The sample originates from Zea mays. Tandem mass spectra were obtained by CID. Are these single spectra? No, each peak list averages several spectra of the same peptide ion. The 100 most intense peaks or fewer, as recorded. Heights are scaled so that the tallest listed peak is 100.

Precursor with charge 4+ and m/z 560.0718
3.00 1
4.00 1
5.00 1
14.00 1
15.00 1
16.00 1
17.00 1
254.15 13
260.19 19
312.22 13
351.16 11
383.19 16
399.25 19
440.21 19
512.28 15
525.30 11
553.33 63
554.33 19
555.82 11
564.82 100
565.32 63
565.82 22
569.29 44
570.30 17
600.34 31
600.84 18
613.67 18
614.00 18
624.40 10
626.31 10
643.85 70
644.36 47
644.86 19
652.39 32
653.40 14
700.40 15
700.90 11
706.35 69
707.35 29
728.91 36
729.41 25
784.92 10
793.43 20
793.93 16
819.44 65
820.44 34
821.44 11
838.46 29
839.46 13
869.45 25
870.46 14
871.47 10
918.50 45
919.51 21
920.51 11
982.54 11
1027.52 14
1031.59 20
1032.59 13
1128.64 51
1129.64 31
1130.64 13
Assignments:
* 260.19 = y2
* 512.28 = y4
* 569.29 = y5
* 706.35 = y6
* 819.44 = y7
* 918.50 = y8
* 1031.59 = y9
* 1128.64 = y10
* 564.82 = y10++
* 600.34 = y11++
* 643.85 = y12++
* 700.40 = y13++
* 728.91 = y14++
* 793.43 = y15++
* 613.67 = y18+++
* 312.22 = b3
* 399.25 = b4
* 553.33 = b6
* 652.39 = b7
* 838.46 = b9
* 624.40 = a7
* 254.15 = int(PGV)
* 383.19 = int(PGVE)
* 440.21 = int(PGVEG)
* 554.33 = b6 isotope
* 565.32 = y10++ isotope
* 565.82 = y10++ 2nd isotope
* 570.30 = y5 isotope
* 600.84 = y11++ isotope
* 614.00 = y18+++ isotope
* 644.36 = y12++ isotope
* 644.86 = y12++ 2nd isotope
* 653.40 = b7 isotope
* 700.90 = y13++ isotope
* 707.35 = y6 isotope
* 729.41 = y14++ isotope
* 793.93 = y15++ isotope
* 820.44 = y7 isotope
* 821.44 = y7 2nd isotope
* 839.46 = b9 isotope
* 919.51 = y8 isotope
* 920.51 = y8 2nd isotope
* 1032.59 = y9 isotope
* 1129.64 = y10 isotope
* 1130.64 = y10 2nd isotope
Proposed peptides:
1) IVVSPGVEGISAPLVLHGHDLK [0.99]
Modifications: none
Share of listed intensity explained: 91%
Backbone bonds with an ion: 16 of 21
Residues whose order the peaks leave open: I1-V3, P5-G6, H19-D20, L21-K22